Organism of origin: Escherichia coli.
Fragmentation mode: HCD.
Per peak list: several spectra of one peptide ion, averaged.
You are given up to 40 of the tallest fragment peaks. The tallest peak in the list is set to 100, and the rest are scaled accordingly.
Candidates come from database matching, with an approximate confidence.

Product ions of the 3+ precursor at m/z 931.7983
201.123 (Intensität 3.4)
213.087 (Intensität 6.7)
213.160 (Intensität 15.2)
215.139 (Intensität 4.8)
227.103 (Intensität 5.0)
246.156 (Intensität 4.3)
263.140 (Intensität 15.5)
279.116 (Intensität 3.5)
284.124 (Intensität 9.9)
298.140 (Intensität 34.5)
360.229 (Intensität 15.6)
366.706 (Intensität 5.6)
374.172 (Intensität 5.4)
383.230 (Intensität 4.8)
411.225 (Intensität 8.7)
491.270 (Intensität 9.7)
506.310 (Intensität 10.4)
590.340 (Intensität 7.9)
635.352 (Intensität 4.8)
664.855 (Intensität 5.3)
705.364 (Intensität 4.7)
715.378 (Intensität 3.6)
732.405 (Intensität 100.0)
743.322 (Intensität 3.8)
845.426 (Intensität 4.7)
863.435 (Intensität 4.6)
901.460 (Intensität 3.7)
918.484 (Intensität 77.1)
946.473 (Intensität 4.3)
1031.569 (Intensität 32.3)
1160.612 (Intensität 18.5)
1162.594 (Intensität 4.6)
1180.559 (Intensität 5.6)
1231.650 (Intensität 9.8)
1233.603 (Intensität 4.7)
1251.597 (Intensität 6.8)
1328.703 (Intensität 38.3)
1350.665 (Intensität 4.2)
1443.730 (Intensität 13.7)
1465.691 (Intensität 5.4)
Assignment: VLFMVDGTTTDAVDPAEIWPEFIAR [99%]
Chemical formula: C128H193N29O39S; Calculated mass: 2792.3731 Da
Peak assignments:
| m/z | ion |
|---|---|
| 732.405 | y6 |
| 918.484 | y7 |
| 1328.703 | y11 |
| 298.140 | internal-PAE |
| 1031.569 | y8 |
| 1160.612 | y9 |
| 360.229 | b3 |
| 213.160 | b2 |
| 1443.730 | y12 |
| 506.310 | y4 |
| 284.124 | internal-DPA |
| 1231.650 | y10 |
| 491.270 | b4 |
| 411.225 | internal-PAEI |
| 590.340 | b5 |
| 1251.597 | b12 |
| 213.087 | internal-DP |
| 366.706 | y6²⁺ |
| 1180.559 | b11 |
| 1465.691 | b14 |
| 374.172 | internal-PEF |
| 664.855 | y11²⁺ |
| 227.103 | internal-PE |
| 635.352 | y5 |
| 705.364 | b6 |
| 845.426 | b8-H2O |
| 863.435 | b8 |
| 946.473 | b9-H2O |
| 246.156 | y2 |
| 1350.665 | b13 |
| 901.460 | y7-NH3 |
| 715.378 | y6-NH3 |
| 279.116 | internal-FM |